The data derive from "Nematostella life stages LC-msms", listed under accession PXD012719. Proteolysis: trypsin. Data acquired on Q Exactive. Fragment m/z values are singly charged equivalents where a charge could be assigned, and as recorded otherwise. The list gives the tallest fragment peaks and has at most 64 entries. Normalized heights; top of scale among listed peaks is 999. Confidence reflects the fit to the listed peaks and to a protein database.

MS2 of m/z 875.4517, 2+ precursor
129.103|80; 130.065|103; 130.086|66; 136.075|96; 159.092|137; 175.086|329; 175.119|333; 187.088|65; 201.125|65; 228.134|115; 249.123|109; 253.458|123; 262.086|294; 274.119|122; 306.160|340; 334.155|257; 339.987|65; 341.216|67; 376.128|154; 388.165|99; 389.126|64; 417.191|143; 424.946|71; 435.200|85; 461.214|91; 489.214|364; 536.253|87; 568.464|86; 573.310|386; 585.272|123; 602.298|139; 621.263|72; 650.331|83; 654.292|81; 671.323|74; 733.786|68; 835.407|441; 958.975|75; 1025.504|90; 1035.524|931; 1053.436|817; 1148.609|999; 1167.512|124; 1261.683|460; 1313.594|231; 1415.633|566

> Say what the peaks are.
- y1, 175.119
- int. IS, 201.125
- int. NL, 228.134
- b2, 262.086
- int. NLL, 341.216
- b3, 376.128
- int. C(cam)NL, 388.165
- b4, 489.214
- y5, 573.310
- b5-NH3, 585.272
- b5, 602.298
- y7, 835.407
- y9, 1035.524
- y10, 1148.609
- y11, 1261.683

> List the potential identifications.
TC(cam)NLLISLFDQAAQR (confidence 99%)

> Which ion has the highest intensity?
Ion: y10. m/z: 1148.609. Corresponds to the last 10 residues (ISLFDQAAQR), charge 1+.

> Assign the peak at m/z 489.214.
m/z 489.214 is due to b4, that is, the first 4 residues (TCNL), charge 1+.

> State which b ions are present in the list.
b2, b3, b4 and b5.

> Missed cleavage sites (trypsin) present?
Count: 0.